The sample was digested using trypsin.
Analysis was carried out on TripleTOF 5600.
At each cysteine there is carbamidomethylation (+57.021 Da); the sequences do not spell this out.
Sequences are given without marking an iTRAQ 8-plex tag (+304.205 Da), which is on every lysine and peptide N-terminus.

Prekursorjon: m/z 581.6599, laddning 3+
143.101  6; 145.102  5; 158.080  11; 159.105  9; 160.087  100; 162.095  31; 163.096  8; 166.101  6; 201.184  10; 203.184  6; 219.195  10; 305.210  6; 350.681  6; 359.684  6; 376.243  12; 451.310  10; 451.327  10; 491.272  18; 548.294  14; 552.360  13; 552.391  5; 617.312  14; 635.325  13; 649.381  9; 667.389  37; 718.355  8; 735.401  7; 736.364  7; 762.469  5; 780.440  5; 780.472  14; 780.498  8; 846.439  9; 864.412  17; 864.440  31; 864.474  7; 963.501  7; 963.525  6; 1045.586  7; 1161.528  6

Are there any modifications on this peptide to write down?
No modification to report.

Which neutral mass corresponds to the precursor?
1741.958 Da; that is (m/z − 1.00728) times 3.

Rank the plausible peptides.
1. ADGSTQVIDTK | 0.99

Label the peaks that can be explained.
y3 (667.389), b6 (864.440), b2 (491.272), b3 (548.294), b4-H2O (617.312), y4 (780.472), b4 (635.325), y2 (552.360), b1 (376.243), y1 (451.310), y3-H2O (649.381), b5-H2O (718.355), b7 (963.501), b5 (736.364), whole tag (305.210), y4-H2O (762.469)

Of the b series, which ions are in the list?
b1, b2, b3, b4, b5, b6 and b7.